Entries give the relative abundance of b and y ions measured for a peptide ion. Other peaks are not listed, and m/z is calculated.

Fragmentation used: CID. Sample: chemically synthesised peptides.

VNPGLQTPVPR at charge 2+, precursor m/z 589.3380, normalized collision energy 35
175.1190[1] y1+
214.1186[2] b2+
272.1717[2] y2+
285.1739[1] y5++
311.1714[1] b3+
368.1928[1] b4+
371.2401[1] y3+
434.2560[1] y8++
468.2929[3] y4+
481.2769[2] b5+
482.7823[100] y9++
539.8038[2] y10++
569.3406[3] y5+
609.3355[2] b6+
697.3992[4] y6+
710.3832[1] b7+
807.4359[1] b8+
810.4832[1] y7+
867.5047[1] y8+
906.5043[1] b9+
964.5574[9] y9+
1003.5571[1] b10+
1078.6003[1] y10+

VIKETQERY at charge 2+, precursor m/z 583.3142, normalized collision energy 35
182.0812[1] y1+
213.1598[3] b2+
286.1761[1] b5++
298.1454[1] y4++
338.1823[5] y2+
341.2547[2] b3+
414.7267[1] b7++
467.2249[3] y3+
470.2973[10] b4+
477.2380[100] y7++
492.7773[13] b8++
533.7800[18] y8++
571.3450[1] b5+
595.2834[5] y4+
696.3311[24] y5+
699.4036[1] b6+
825.3737[39] y6+
828.4462[2] b7+
953.4687[24] y7+
984.5472[1] b8+
1066.5527[1] y8+

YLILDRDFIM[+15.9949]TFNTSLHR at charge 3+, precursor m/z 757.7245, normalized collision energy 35
213.1346[1] y3++
277.1547[19] b2+
307.1745[3] y5++
312.1779[11] y2+
364.1959[4] y6++
387.7291[3] b6++
390.2387[11] b3+
425.2619[9] y3+
437.7301[12] y7++
445.2425[3] b7++
488.2540[15] y8++
503.3228[6] b4+
512.2939[24] y4+
518.7767[5] b8++
561.7717[29] y9++
575.3188[9] b9++
613.3416[39] y5+
618.3137[15] y10++
618.3497[15] b5+
648.8365[17] b10++
691.8479[25] y11++
699.3603[18] b11++
727.3846[100] y6+
749.3614[64] y12++
772.8945[7] b12++
774.4509[6] b6+
827.4119[20] y13++
829.9160[9] b13++
874.4530[26] y7+
880.4398[18] b14++
884.9254[36] y14++
889.4778[11] b7+
923.9558[11] b15++
941.4674[87] y15++
975.5007[40] y8+
1036.5463[22] b8+
1049.0273[20] b17++
1054.5515[11] y17++
1122.5360[14] y9+
1149.6302[37] b9+
1235.6201[1] y10+
1296.6656[10] b10+
1382.6885[2] y11+
1397.7134[6] b11+
1544.7817[2] b12+
1658.8247[1] b13+
1959.9884[1] b16+

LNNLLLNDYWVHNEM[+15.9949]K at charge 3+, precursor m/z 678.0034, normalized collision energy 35
212.0990[1] y3++
228.1343[9] b2+
294.1482[2] y2+
337.6500[1] y5++
342.1772[11] b3+
387.1842[2] y6++
423.1908[1] y3+
455.2613[11] b4+
480.2238[2] y7++
537.2337[3] y4+
561.7555[9] y8++
568.3453[9] b5+
619.2690[5] y9++
674.2927[1] y5+
681.4294[1] b6+
732.8325[64] y11++
773.3610[3] y6+
789.3745[85] y12++
795.4723[2] b7+
805.4097[1] b13++
845.9165[35] y13++
869.9310[2] b14++
902.9380[100] y14++
910.4993[2] b8+
943.4487[1] b15++
959.9595[18] y15++
1073.5626[1] b9+
1122.5037[1] y8+
1237.5306[1] y9+
1259.6418[1] b10+
1351.5736[1] y10+
1358.7103[1] b11+
1464.6576[1] y11+

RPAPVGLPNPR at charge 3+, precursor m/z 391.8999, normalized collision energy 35
163.1028[1] b3++
175.1190[1] y1+
211.6292[3] b4++
242.1373[35] y4++
254.1611[2] b2+
261.1634[2] b5++
272.1717[2] y2+
289.6741[3] b6++
298.6794[1] y5++
325.1983[1] b3+
327.1901[3] y6++
346.2161[100] b7++
376.7243[1] y7++
422.2510[1] b4+
425.2507[1] y8++
451.7640[1] b9++
460.7693[6] y9++
483.2674[66] y4+
500.2903[1] b10++
509.2956[1] y10++
521.3195[4] b5+
578.3409[14] b6+
596.3515[1] y5+
653.3729[3] y6+
691.4250[12] b7+
752.4413[1] y7+

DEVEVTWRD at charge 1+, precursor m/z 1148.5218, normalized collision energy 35
344.1452[1] b3+
473.1878[2] b4+
476.2252[2] y3+
572.2562[1] b5+
577.2729[2] y4+
673.3039[1] b6+
676.3413[22] y5+
805.3839[1] y6+
859.3832[1] b7+
904.4523[36] y7+
1015.4843[41] b8+
1033.4949[100] y8+

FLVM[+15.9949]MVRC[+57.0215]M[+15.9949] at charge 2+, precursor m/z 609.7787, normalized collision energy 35
166.0532[1] y1+
261.1598[29] b2+
291.1303[1] y4++
326.0839[26] y2+
356.6506[1] y5++
360.2282[13] b3+
430.1683[7] y6++
479.7025[80] y7++
482.1850[100] y3+
507.2636[14] b4+
527.2557[8] b8++
536.2445[14] y8++
581.2534[46] y4+
638.3041[15] b5+
712.2939[47] y5+
737.3724[46] b6+
859.3293[60] y6+
893.4736[45] b7+
958.3977[37] y7+
1053.5043[11] b8+
1071.4818[1] y8+

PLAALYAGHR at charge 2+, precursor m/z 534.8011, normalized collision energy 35
175.1190[9] y1+
211.1441[26] b2+
282.1812[38] b3+
312.1779[10] y2+
353.2183[39] b4+
358.6956[2] y6++
369.1993[36] y3+
394.2141[2] y7++
429.7327[50] y8++
440.2365[41] y4+
466.3024[50] b5+
486.2747[20] y9++
603.2997[100] y5+
629.3657[26] b6+
700.4028[13] b7+
716.3839[53] y6+
757.4243[5] b8+
787.4210[47] y7+
858.4581[92] y8+
894.4832[14] b9+
971.5421[6] y9+

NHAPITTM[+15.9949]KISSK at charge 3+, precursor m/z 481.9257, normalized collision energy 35
147.1128[1] y1+
162.0768[1] b3++
234.1448[3] y2+
252.1091[47] b2+
267.1452[1] b5++
281.6816[1] y5++
317.6690[5] b6++
321.1768[6] y3+
323.1462[27] b3+
355.1993[7] y6++
368.1928[1] b7++
405.7231[14] y7++
420.1990[3] b4+
434.2609[11] y4+
456.2469[16] y8++
505.7580[1] b9++
533.2831[19] b5+
561.3154[77] y10++
562.3000[19] b10++
562.3559[19] y5+
596.8339[100] y11++
605.8161[4] b11++
634.3307[4] b6+
649.3321[13] b12++
665.3634[2] y12++
709.3913[8] y6+
735.3784[2] b7+
810.4390[8] y7+
882.4138[3] b8+
911.4866[5] y8+
1010.5088[1] b9+
1024.5707[1] y9+
1121.6234[1] y10+

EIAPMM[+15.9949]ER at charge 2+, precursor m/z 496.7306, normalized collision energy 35
175.1190[1] y1+
243.1339[4] b2+
291.6223[1] y4++
304.1616[4] y2+
314.1711[3] b3+
340.1487[100] y5++
375.6673[32] y6++
411.2238[1] b4+
432.2093[1] y7++
451.1969[4] y3+
542.2643[1] b5+
582.2374[3] y4+
679.2902[31] y5+
689.2997[1] b6+
750.3273[13] y6+
818.3423[1] b7+
863.4114[1] y7+